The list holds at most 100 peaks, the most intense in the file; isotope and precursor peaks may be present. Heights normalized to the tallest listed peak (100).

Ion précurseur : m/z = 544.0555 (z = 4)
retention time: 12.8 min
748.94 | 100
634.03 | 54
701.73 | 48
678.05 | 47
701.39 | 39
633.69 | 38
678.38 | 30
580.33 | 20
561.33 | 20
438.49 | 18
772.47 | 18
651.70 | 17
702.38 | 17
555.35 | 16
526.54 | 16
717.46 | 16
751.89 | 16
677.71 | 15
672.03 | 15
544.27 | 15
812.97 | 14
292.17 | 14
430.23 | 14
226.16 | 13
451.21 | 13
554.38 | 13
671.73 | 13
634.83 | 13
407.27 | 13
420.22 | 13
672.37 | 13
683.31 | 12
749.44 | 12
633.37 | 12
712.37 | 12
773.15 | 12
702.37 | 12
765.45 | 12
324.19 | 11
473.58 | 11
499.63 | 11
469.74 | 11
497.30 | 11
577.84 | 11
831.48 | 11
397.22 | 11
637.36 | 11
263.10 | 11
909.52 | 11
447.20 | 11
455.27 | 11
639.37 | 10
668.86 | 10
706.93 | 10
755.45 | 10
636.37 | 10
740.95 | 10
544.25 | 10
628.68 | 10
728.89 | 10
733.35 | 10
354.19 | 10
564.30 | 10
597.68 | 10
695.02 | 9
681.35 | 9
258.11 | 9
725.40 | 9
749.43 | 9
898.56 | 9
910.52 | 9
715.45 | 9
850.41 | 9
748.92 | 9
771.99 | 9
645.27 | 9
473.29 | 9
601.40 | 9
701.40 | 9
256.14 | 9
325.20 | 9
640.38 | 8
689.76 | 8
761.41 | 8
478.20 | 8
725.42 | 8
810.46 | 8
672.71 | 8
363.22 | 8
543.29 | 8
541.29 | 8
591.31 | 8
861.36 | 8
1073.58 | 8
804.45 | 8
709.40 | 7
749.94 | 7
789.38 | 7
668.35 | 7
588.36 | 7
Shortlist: {"AADQYKPKAKYHGNVTLLR": "99%"}
Modifications: none
Chemical formula: C98H157N29O27
Share of listed intensity explained: 23%
Bonds covered: 10 of 18
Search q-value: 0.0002
From protein: Fatty acid synthase (Fasn, P19096)
Neutral mass: 2172.193 Da
Stretches of unproven order: Q4-Y5, P7-K8, A9-Y11, V15-R19
Assignments:
m/z 748.94: y13++
m/z 701.39: y18+++
m/z 772.47: y7+
m/z 677.71: y17+++
m/z 812.97: y14++
m/z 749.44: y13++ M+1
m/z 499.63: y13+++
m/z 909.52: y8+
m/z 455.27: y8++
m/z 639.37: y16+++
m/z 755.45: y7-NH3+
m/z 636.37: y11++
m/z 258.11: b3+
m/z 910.52: y8+ M+1
m/z 715.45: y6+
m/z 601.40: y5+
m/z 478.20: int. ADQY
m/z 725.42: int. PKAKYH

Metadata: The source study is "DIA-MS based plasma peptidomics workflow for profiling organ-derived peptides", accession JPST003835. The biological source of the sample is Mus musculus. Experimental condition: material: liver; extract: endogenous peptide extract. No protease step here; the peptides were measured undigested. Measured on timsTOF HT.